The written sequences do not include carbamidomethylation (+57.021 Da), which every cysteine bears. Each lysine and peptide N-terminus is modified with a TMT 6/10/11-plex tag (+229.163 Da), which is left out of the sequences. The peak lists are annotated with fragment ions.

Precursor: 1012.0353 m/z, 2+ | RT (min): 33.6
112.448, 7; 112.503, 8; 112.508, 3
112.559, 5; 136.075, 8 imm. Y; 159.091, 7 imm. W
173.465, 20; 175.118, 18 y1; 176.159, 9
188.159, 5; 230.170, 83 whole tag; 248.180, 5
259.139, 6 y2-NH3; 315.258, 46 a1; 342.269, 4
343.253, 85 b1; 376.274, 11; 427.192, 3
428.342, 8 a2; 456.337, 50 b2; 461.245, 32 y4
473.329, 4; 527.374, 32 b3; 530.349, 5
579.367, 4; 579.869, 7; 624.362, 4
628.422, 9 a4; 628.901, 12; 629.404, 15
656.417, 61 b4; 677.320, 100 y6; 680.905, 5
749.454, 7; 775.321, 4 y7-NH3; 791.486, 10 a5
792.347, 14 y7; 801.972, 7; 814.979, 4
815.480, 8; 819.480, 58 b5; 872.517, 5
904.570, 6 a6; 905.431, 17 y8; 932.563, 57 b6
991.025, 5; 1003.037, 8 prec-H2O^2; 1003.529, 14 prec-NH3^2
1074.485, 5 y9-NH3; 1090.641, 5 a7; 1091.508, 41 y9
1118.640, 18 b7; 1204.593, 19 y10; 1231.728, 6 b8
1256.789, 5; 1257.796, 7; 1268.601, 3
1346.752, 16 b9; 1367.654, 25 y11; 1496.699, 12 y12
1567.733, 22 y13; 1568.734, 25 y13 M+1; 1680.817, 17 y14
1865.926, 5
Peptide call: IIAEYIWIDSEGQTR
Certainty: 99%
Modified residues: only the fixed ones
Theoretical neutral mass: 2022.0625 Da
Mass error: -3.2 ppm
Matched intensity: 83%
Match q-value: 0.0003
Protein match: Glutamine synthetase (CTHT_0003770, G0RZQ2)
Species: Chaetomium thermophilum
Precursor neutral mass: 2022.056 Da

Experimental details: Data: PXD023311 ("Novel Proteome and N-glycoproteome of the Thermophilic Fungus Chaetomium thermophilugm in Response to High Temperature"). Species: Thermochaetoides thermophila. Conditions of this sample: strain: CGMCC 3.17990; material: mycelium; medium: CCM medium; time: 3 days growth; temperature: 30, 50 and 55 °C mixed in one TMT set; fraction: 1. Digestion protease: trypsin. Measured on Q Exactive Plus (HCD).